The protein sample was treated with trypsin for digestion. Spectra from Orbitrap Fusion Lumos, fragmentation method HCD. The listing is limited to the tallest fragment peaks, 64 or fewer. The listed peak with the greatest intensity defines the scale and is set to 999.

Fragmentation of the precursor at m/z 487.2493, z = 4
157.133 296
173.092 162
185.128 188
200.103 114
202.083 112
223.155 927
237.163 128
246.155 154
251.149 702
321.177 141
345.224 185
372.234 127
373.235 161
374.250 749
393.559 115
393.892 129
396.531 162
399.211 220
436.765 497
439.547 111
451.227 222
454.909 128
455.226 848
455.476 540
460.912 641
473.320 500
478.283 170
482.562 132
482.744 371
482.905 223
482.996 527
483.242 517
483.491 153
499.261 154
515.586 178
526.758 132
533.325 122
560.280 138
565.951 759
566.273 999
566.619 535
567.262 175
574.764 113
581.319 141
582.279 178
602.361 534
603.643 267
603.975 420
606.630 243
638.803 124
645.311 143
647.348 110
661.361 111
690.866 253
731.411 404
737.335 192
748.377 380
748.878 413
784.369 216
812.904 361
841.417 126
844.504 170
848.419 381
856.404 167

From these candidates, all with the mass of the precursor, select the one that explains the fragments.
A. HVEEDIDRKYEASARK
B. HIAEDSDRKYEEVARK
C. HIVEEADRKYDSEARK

Answer: B
Count of matched b and y ions: 3 for A, 19 for B and 5 for C.

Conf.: 0.99
Fragment assignments: 157.133 int(IA-CO), 185.128 int(IA), 223.155 a2, 237.163 y4^2, 251.149 b2, 374.250 y3, 393.559 y9^3, 393.892 y9^3+i, 451.227 b4, 460.912 y11^3, 473.320 y4, 482.744 precursor-H2O^4, 482.996 precursor-NH3^4, 483.242 precursor-NH3^4+i, 483.491 precursor-NH3^4+2i, 499.261 y12^3, 526.758 b9^2, 565.951 y14^3, 581.319 y9-NH3^2, 602.361 y5, 603.643 y15^3, 603.975 y15^3+i, 647.348 y10^2, 690.866 y11^2, 731.411 y6, 737.335 b12^2, 748.377 y12^2, 748.878 y12^2+i, 812.904 y13^2, 848.419 y14^2